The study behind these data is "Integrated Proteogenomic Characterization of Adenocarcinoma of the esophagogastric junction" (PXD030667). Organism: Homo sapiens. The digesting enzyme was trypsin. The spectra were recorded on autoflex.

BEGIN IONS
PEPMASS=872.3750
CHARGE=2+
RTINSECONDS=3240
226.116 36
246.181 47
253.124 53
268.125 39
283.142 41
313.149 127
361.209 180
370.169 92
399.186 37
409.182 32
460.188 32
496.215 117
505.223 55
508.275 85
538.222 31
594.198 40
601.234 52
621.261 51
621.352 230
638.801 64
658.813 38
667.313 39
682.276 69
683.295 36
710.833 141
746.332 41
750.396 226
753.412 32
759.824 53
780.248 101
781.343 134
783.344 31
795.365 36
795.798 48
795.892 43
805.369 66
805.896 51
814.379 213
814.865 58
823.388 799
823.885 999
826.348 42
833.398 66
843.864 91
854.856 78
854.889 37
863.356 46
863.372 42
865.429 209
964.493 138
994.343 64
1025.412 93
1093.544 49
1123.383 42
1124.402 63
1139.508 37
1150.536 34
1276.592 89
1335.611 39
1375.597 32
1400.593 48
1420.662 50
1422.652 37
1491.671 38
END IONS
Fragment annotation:
y2 246.18
y3 361.21
y4 508.28
y5 621.35
y6 750.40
y7 865.43
y8 964.49
y9 1093.54
y14++ 759.82
y16++ 843.86
b3 226.12
b4 313.15
b5 370.17
b7 594.20
b9 780.25
b11 994.34
b12 1123.38
y12-H3PO4 1276.59
y12-H3PO4++ 638.80
y13-H3PO4++ 667.31
y14-H3PO4 1420.66
y14-H3PO4++ 710.83
y15-H3PO4 1491.67
b6-H2O 409.18
b7-H3PO4 496.22
b9-H3PO4 682.28
b10-H3PO4 781.34
b12-H3PO4 1025.41
b15-H3PO4 1400.59
precursor-H3PO4++ 823.39
precursor-H2O++ 863.37
precursor-H3PO4++ isotope 823.89
Rank 1: GPASGGS[+79.9663]GEVDELFDVK (99%)
PTMs: phosphorylation on S7 | Elemental formula: C71H111N18O31P | Source protein: Coatomer subunit epsilon (COPE, O14579) | Taxon: Homo sapiens | Measured neutral mass: 1742.735 Da | Cleavage: one end was not made by the enzyme | Order not fixed by the main ion series: P2-A3, G6-S7, V16-K17